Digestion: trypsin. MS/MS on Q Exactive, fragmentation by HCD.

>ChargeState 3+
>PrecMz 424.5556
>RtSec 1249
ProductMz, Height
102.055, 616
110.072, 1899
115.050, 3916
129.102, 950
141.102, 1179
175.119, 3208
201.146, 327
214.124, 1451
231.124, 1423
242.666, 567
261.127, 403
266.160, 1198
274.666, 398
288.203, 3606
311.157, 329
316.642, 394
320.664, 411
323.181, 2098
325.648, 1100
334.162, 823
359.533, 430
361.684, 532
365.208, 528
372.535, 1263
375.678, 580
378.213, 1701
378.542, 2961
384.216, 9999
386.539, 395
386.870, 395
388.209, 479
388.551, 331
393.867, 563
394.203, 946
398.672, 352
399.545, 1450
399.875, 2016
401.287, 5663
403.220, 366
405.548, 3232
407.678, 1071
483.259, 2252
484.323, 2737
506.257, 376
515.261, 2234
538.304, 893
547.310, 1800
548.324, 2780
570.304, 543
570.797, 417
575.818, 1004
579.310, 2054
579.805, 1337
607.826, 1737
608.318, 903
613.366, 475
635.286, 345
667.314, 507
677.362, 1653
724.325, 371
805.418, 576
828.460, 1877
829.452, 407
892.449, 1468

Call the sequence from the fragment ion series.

The precursor is at m/z 424.5556, its charge is 3+, and its neutral mass is 1270.645 Da.

y series (read from the C-terminus; start 19.018, water plus a proton):
y1 175.119: +156.101 = R
y2 288.203: +113.084 = L/I
y3 401.287: +113.084 = L/I
y4 548.324: +147.037 = M(+15.99)
y5 677.362: +129.038 = E
y6 805.418: +128.056 = Q
y7 892.449: +87.031 = S
Going from the last y ion to the whole peptide (MH+): 379.20 = a gap of unknown composition

Putting the steps together: (379.20 Da)SQEM[+15.9949]LLR. This is not a full sequence. Each L may be isoleucine.

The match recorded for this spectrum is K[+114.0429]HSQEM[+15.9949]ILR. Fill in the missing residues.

K[+114.0429]H accounts for the 379.20 gap (calc. 379.197).
Its calculated mass is 1270.645 Da, and the precursor gives 1270.645.

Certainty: very high, 99%
Peak annotations: 401.287: y3 | 288.203: y2 | 175.119: y1 | 548.324: y4 | 484.323: y4-CH4SO | 483.259: y8-CH4SO++ | 515.261: y8++ | 110.072: immonium H | 828.460: y7-CH4SO | 677.362: y5 | 892.449: y7 | 394.203: y6-H2O++ | 102.055: immonium E | 805.418: y6 | 242.666: y4-CH4SO++ | 613.366: y5-CH4SO | 274.666: y4++ | 506.257: y8-H2O++ | 724.325: b5 | 403.220: y6++ | 201.146: y3++